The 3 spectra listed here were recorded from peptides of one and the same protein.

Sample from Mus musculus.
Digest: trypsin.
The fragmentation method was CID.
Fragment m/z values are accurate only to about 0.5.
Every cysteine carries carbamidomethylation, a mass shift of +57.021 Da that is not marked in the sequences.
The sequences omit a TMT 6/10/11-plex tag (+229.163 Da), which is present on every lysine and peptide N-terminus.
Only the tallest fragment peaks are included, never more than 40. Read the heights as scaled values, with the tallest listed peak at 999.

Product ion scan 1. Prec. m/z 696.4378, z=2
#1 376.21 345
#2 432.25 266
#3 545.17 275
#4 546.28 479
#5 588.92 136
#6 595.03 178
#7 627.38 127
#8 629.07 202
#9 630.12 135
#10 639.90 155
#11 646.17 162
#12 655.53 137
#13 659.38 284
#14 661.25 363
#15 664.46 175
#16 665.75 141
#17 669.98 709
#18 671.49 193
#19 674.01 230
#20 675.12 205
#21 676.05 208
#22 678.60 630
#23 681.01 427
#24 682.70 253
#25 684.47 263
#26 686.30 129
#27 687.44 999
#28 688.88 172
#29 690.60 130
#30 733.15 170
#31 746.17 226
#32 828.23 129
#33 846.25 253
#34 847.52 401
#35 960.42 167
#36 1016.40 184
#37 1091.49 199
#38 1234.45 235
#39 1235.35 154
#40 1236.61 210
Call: AMLTSLGLK
P(correct): 0.99
Peaks accounted for:
#1 376.21 345 (y1)
#2 432.25 266 (b2)
#3 545.17 275 (b3)
#4 546.28 479 (y3)
#5 588.92 136 (n/a)
#6 595.03 178 (n/a)
#7 627.38 127 (n/a)
#8 629.07 202 (n/a)
#9 630.12 135 (n/a)
#10 639.90 155 (n/a)
#11 646.17 162 (b4)
#12 655.53 137 (n/a)
#13 659.38 284 (y4)
#14 661.25 363 (n/a)
#15 664.46 175 (n/a)
#16 665.75 141 (n/a)
#17 669.98 709 (n/a)
#18 671.49 193 (n/a)
#19 674.01 230 (n/a)
#20 675.12 205 (n/a)
#21 676.05 208 (n/a)
#22 678.60 630 (n/a)
#23 681.01 427 (n/a)
#24 682.70 253 (n/a)
#25 684.47 263 (n/a)
#26 686.30 129 (n/a)
#27 687.44 999 (precursor-H2O++)
#28 688.88 172 (n/a)
#29 690.60 130 (n/a)
#30 733.15 170 (b5)
#31 746.17 226 (y5)
#32 828.23 129 (b6-H2O)
#33 846.25 253 (b6)
#34 847.52 401 (y6)
#35 960.42 167 (y7)
#36 1016.40 184 (b8)
#37 1091.49 199 (y8)
#38 1234.45 235 (n/a)
#39 1235.35 154 (n/a)
#40 1236.61 210 (n/a)

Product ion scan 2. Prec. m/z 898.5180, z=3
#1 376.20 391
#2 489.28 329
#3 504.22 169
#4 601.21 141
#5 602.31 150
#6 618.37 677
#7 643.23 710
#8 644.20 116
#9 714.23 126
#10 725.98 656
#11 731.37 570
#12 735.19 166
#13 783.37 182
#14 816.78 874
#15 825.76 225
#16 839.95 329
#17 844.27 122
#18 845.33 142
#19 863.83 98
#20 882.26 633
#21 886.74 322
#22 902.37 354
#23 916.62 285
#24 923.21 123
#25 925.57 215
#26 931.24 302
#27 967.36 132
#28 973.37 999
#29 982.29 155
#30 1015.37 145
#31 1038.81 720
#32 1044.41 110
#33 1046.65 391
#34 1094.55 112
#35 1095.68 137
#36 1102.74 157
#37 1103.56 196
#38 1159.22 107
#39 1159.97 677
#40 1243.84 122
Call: QWVPQVQQNIDIIGNEILK
P(correct): 0.99
Peaks accounted for:
#1 376.20 391 (y1)
#2 489.28 329 (y2)
#3 504.22 169 (n/a)
#4 601.21 141 (n/a)
#5 602.31 150 (y3)
#6 618.37 677 (n/a)
#7 643.23 710 (b3)
#8 644.20 116 (b3 M+1)
#9 714.23 126 (n/a)
#10 725.98 656 (b10++)
#11 731.37 570 (y4)
#12 735.19 166 (n/a)
#13 783.37 182 (b11++)
#14 816.78 874 (n/a)
#15 825.76 225 (n/a)
#16 839.95 329 (b12++)
#17 844.27 122 (n/a)
#18 845.33 142 (y5)
#19 863.83 98 (y13++)
#20 882.26 633 (n/a)
#21 886.74 322 (n/a)
#22 902.37 354 (y6)
#23 916.62 285 (n/a)
#24 923.21 123 (n/a)
#25 925.57 215 (n/a)
#26 931.24 302 (n/a)
#27 967.36 132 (b6)
#28 973.37 999 (n/a)
#29 982.29 155 (b15++)
#30 1015.37 145 (n/a)
#31 1038.81 720 (n/a)
#32 1044.41 110 (n/a)
#33 1046.65 391 (b16++)
#34 1094.55 112 (n/a)
#35 1095.68 137 (n/a)
#36 1102.74 157 (n/a)
#37 1103.56 196 (b17++)
#38 1159.22 107 (n/a)
#39 1159.97 677 (b18++)
#40 1243.84 122 (n/a)

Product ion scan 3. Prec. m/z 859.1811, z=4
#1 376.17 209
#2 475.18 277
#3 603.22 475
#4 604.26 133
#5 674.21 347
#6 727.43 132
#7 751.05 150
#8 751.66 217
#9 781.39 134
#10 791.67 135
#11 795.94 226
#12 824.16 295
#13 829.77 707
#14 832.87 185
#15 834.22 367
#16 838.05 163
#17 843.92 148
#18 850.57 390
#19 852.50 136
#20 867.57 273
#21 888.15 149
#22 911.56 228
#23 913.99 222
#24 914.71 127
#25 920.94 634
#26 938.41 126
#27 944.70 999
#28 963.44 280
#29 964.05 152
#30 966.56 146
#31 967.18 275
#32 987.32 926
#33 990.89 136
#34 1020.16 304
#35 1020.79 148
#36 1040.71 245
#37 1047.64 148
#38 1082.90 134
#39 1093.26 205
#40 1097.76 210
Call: DVDATCSDFNFGTALHIAAHNLCAGAVK
P(correct): 0.99
Peaks accounted for:
#1 376.17 209 (y1)
#2 475.18 277 (y2)
#3 603.22 475 (y4)
#4 604.26 133 (y4 M+1)
#5 674.21 347 (y5)
#6 727.43 132 (y12++)
#7 751.05 150 (n/a)
#8 751.66 217 (n/a)
#9 781.39 134 (n/a)
#10 791.67 135 (b20+++)
#11 795.94 226 (y13++)
#12 824.16 295 (n/a)
#13 829.77 707 (b21+++)
#14 832.87 185 (n/a)
#15 834.22 367 (y6)
#16 838.05 163 (n/a)
#17 843.92 148 (n/a)
#18 850.57 390 (n/a)
#19 852.50 136 (y14++)
#20 867.57 273 (b22+++)
#21 888.15 149 (y15++)
#22 911.56 228 (n/a)
#23 913.99 222 (n/a)
#24 914.71 127 (n/a)
#25 920.94 634 (b23+++)
#26 938.41 126 (y16++)
#27 944.70 999 (b24+++)
#28 963.44 280 (b25+++)
#29 964.05 152 (n/a)
#30 966.56 146 (n/a)
#31 967.18 275 (y17++)
#32 987.32 926 (b26+++)
#33 990.89 136 (b16++)
#34 1020.16 304 (b27+++)
#35 1020.79 148 (n/a)
#36 1040.71 245 (y18++)
#37 1047.64 148 (b17++)
#38 1082.90 134 (b18++)
#39 1093.26 205 (b8)
#40 1097.76 210 (y19++)

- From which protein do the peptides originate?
  CAP-Gly domain-containing linker protein 4 (Clip4, Q8CI96).

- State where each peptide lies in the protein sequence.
  QWVPQVQQNIDIIGNEILK (76-94), DVDATCSDFNFGTALHIAAHNLCAGAVK (177-204), AMLTSLGLK (276-284).

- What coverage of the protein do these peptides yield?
  The protein has 704 residues and they cover 56 of them (8%).